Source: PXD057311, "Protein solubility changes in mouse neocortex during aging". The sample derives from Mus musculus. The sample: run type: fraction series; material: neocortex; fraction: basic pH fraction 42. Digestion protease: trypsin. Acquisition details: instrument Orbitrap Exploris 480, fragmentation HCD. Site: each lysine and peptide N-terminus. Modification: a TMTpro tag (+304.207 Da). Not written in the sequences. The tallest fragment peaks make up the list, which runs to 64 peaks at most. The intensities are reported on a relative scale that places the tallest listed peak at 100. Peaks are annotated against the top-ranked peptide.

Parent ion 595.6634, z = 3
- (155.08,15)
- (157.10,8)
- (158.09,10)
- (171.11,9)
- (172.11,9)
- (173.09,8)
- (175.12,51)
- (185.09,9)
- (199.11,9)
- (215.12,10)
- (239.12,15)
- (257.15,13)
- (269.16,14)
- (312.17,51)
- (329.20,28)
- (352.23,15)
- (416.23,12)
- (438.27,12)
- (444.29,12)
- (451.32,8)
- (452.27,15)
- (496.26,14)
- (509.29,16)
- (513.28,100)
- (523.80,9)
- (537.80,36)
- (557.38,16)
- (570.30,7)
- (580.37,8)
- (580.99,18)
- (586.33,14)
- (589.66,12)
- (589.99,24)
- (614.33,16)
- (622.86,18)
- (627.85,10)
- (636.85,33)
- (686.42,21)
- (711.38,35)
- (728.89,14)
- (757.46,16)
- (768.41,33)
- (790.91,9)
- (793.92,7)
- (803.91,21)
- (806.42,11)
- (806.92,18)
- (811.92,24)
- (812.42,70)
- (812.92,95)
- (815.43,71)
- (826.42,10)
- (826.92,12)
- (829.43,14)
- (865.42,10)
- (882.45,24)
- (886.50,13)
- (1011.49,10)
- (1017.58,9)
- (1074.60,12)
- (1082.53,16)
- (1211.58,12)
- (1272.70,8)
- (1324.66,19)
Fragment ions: {"y(1)": 175.12, "y(3)": 329.20, "y(4)": 416.23, "y(5)": 513.28, "y(5)++": 257.15, "y(6)": 614.33, "y(7)": 711.38, "y(8)": 768.41, "y(9)": 882.45, "y(10)": 1011.49, "y(11)": 1082.53, "y(12)": 1211.58, "y(13)": 1324.66, "b(3)++": 352.23, "b(5)++": 452.27, "b(6)": 1017.58, "b(6)++": 509.29, "b(7)": 1074.60, "b(7)++": 537.80, "b(8)++": 586.33, "b(9)": 1272.70, "b(9)++": 636.85, "b(11)++": 728.89, "y(1)-NH3": 158.09, "y(2)-NH3": 215.12, "y(3)-NH3": 312.17, "y(5)-NH3": 496.26, "y(9)-NH3": 865.42, "b(2)-NH3": 557.38, "b(3)-NH3": 686.42, "b(4)-NH3": 757.46, "b(5)-NH3": 886.50, "b(9)-H2O++": 627.85, "prec-H2O+++": 589.66, "prec-NH3+++": 589.99, "GP internal": 155.08, "PS-CO internal": 157.10, "PT-CO internal": 171.11, "PS internal": 185.09, "PT internal": 199.11}
Likeliest peptide: RLEAENGPTPSPGR
Posterior probability: 99%
Could also be: none
Modifications: only the fixed ones | Formula: C69[13C]7H126N22[15N]2O25 | Share of listed intensity explained: 61% | Taxon: Mus musculus | Residues the ladder does not order: P12-G13